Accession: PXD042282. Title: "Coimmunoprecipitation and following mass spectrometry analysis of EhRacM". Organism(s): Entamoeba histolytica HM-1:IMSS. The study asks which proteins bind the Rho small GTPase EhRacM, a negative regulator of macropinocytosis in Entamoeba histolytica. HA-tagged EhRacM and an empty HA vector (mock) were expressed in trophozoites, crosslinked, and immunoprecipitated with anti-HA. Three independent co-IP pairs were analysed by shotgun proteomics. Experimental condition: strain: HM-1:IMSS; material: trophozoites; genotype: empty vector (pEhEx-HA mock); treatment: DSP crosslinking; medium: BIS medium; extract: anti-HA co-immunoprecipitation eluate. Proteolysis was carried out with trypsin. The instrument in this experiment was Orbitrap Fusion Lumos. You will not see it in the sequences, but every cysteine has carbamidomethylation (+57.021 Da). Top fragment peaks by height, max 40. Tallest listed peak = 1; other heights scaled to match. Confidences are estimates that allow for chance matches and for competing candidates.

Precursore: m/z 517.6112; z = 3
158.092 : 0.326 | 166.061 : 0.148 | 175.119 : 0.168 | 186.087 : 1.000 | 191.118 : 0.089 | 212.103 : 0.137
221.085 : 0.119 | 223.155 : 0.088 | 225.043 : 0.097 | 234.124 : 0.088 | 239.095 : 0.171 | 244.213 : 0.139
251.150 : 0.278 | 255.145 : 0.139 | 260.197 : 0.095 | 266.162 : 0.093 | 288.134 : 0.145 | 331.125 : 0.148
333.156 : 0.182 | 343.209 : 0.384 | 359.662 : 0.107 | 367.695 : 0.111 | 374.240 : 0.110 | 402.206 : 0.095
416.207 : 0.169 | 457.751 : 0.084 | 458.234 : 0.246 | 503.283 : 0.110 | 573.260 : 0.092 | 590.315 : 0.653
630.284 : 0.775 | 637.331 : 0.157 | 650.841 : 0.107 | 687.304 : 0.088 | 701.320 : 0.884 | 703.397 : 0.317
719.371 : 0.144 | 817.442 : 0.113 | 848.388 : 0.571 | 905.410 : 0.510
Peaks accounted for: 260.197 (y2 +IK), 374.240 (y3 +N), 503.283 (y4 +E), 590.315 (y5 +S), 703.397 (y6 +L), 817.442 (y7 +N), 457.751 (y8++ +P), 650.841 (y11++ +KEE), 719.371 (y12++ +H), 251.150 (b2 +IH), 637.331 (b5 +KEE), 367.695 (b6++ +P), 416.207 (b7-NH3++), 223.155 (a2), 331.125 (int. SEN)
Call: IHKEEPNLSENIK
Probability: 99%
PTMs: none | Monoisotopic mass: 1549.8100 Da | Bond coverage: 9 of 12